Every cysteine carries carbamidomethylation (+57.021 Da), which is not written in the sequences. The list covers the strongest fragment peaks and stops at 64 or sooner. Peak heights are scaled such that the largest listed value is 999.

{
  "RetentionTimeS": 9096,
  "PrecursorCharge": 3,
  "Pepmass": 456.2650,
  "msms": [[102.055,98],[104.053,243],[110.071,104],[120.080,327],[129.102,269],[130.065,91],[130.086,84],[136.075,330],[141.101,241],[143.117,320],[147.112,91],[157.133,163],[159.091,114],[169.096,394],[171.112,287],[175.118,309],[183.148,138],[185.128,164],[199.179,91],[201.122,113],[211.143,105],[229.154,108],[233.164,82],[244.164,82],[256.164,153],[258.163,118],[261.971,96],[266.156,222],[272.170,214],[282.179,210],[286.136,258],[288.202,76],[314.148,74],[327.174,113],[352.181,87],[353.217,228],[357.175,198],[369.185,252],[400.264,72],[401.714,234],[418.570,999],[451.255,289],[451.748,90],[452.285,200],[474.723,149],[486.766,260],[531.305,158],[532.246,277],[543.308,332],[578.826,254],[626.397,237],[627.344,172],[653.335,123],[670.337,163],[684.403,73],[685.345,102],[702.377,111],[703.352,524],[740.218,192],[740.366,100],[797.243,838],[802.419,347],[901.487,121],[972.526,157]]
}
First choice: IPALAVVGDMKPR
P(correct): 0.99
Alternative assignments: n/a
PTMs: none; Elemental formula: C61H107N17O16S; Theoretical neutral mass: 1365.7802 Da; Error: -5.2 ppm; Explained intensity: 43%; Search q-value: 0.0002; Observed mass: 1365.773 Da; Residues whose order the peaks leave open: G8-D9
Ion assignments: 104.053 = imm. M; 175.118 = y1; 183.148 = a2; 211.143 = b2; 256.164 = internal-ALA; 266.156 = y4++; 272.170 = y2; 282.179 = b3; 352.181 = y6++; 353.217 = internal-PALA; 400.264 = y3; 401.714 = y7++; 418.570 = y12+++; 452.285 = internal-PALAV; 486.766 = y9++; 531.305 = y4; 543.308 = y10++; 578.826 = y11++; 685.345 = y6-H2O; 703.352 = y6; 802.419 = y7; 901.487 = y8; 972.526 = y9

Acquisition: Proteins were subjected to digestion with trypsin. Instrument used: Q Exactive. Fragmentation used: HCD.